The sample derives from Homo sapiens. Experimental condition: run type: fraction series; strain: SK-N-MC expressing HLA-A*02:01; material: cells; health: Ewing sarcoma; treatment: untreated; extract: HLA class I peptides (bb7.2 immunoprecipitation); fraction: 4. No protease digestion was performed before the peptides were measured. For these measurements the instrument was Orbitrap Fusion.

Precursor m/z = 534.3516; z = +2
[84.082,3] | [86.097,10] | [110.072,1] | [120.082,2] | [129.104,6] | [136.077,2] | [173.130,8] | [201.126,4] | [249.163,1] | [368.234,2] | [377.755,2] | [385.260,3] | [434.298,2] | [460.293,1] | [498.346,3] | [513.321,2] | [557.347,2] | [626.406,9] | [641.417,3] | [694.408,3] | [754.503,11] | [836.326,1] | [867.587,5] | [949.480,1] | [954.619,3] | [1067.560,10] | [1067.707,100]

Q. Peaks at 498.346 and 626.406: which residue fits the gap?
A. The gap comes to 128.060. The residue that fits is glutamine (Q), residue mass 128.059.

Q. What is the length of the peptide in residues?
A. The peptide has 9 residues.

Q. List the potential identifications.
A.
1. SLIKQIPRI (0.99)

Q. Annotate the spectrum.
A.
* 385.260 = y3
* 498.346 = y4
* 626.406 = y5
* 754.503 = y6
* 377.755 = y6(2+)
* 867.587 = y7
* 434.298 = y7(2+)
* 201.126 = b2
* 368.234 = y3-NH3
* 460.293 = b8-NH3(2+)
* 173.130 = a2
* 1067.707 = p
* 84.082 = imm(K-NH3)
* 86.097 = imm(L/I)

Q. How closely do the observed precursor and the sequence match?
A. Expected m/z 534.3504; deviation +2.2 ppm.